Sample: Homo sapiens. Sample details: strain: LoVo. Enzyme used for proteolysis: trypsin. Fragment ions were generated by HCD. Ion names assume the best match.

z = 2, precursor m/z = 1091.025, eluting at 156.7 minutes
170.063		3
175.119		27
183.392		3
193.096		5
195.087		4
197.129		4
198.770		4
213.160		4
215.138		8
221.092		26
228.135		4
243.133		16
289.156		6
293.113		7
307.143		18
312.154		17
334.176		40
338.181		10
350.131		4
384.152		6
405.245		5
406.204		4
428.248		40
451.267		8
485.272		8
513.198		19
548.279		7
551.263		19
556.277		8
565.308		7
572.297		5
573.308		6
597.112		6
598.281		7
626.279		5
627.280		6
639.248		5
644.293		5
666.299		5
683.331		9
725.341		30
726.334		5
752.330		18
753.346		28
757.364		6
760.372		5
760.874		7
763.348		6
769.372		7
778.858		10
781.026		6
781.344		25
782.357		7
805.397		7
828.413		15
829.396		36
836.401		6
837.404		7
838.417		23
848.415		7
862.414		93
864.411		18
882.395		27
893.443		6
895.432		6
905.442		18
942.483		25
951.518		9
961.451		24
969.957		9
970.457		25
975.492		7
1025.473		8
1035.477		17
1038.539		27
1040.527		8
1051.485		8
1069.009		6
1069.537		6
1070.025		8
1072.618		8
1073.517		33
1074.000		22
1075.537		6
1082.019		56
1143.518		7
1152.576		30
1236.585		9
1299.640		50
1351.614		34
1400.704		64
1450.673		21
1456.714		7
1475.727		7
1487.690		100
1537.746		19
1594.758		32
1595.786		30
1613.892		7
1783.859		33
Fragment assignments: 175.119 is y1, 215.138 is a2, 243.133 is b2, 338.181 is y2, 428.248 is int NSLL, 451.267 is y3, 548.279 is y4-NH3, 565.308 is y4, 626.279 is b6-H2O, 644.293 is b6, 725.341 is y5, 753.346 is a7, 760.372 is y12-H2O^2, 760.874 is y12-NH3^2, 763.348 is b7-H2O, 769.372 is y12^2, 781.344 is b7, 838.417 is y6, 848.415 is y14^2, 882.395 is b8, 905.442 is y15^2, 951.518 is y7, 961.451 is y16-NH3^2, 969.957 is y16^2, 1025.473 is y17-H2O^2, 1038.539 is y8, 1082.019 is parent-H2O^2, 1143.518 is b10, 1152.576 is y9, 1299.640 is y10, 1400.704 is y11, 1456.714 is b13, 1537.746 is y12, 1594.758 is y13
Putative peptide: IEENTGHTFNSLLC[Carbamidomethyl]NLYR, 99%
PTMs: carbamidomethylation on C14
Formula: C94H145N27O31S
Share of listed intensity explained: 41%
Backbone bonds with an ion: 16 of 17
Organism: Homo sapiens
Order taken from the database: I1-E2